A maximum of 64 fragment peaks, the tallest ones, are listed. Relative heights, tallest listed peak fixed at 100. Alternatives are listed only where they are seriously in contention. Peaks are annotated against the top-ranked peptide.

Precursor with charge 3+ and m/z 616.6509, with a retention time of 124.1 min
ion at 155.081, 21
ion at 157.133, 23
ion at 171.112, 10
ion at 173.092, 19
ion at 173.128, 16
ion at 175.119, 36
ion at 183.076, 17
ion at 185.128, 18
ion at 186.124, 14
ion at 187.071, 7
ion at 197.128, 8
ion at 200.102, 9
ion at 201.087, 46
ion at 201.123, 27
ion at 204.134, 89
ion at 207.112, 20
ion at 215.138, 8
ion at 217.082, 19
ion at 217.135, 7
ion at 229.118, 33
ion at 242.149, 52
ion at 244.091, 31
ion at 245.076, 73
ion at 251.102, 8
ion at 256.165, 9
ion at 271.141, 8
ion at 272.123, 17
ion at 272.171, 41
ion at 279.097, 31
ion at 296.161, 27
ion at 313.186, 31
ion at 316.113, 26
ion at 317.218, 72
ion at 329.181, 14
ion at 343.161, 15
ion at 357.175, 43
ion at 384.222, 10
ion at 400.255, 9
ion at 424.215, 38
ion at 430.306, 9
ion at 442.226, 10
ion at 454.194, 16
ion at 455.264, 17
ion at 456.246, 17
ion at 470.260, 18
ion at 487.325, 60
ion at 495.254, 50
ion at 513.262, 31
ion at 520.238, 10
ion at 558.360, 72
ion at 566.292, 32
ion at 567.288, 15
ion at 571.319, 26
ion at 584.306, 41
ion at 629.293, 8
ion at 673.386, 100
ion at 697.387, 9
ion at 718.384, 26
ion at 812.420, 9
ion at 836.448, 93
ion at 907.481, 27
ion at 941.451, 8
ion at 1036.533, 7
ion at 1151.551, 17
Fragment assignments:
y2 +GK 204.134
y3 +L 317.218
y4 +L 430.306
y5 +G 487.325
y6 +A 558.360
y7 +D 673.386
y8 +Y 836.448
y9 +A 907.481
y10 +E 1036.533
y11 +D 1151.551
b2 +EA 201.087
b4 +LQ 442.226
b5 +A 513.262
b6 +A 584.306
b7 +I 697.387
b8 +D 812.420
b9 +E 941.451
y2-H2O 186.124
b2-H2O 183.076
b3-H2O 296.161
b4-H2O 424.215
b5-H2O 495.254
b6-H2O 566.292
b6-NH3 567.288
a2 173.092
int AL-CO 157.133
int GL 171.112
int AL 185.128
int DA 187.071
int QA 200.102
int ID-CO 201.123
int DE-CO 217.082
int ID 229.118
int LQ 242.149
int DAG 244.091
int DE 245.076
int YD-CO 251.102
int AAI 256.165
int QAA 271.141
int YD 279.097
int ALQ 313.186
int DEA 316.113
int DAGL 357.175
int ALQA 384.222
Best hit: EALQAAIDEAYDAGLLGK, secure
PTMs: none
Error: -0.2 ppm
Intensity explained: 80%
Cleavages seen: 14 of 17
Source protein: NADH-quinone oxidoreductase subunit F (nuoF, Q5LPS2)
Residues whose order the peaks leave open: E1-A2, L3-Q4, G17-K18

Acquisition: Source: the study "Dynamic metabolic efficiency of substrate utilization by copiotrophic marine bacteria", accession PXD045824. The study covers Alteromonas macleodii and Ruegeria pomeroyi DSS-3. Recorded for this sample: strain: DSS-3; material: cells; medium: acetate. The protease used was trypsin. Acquisition instrument: Orbitrap Fusion.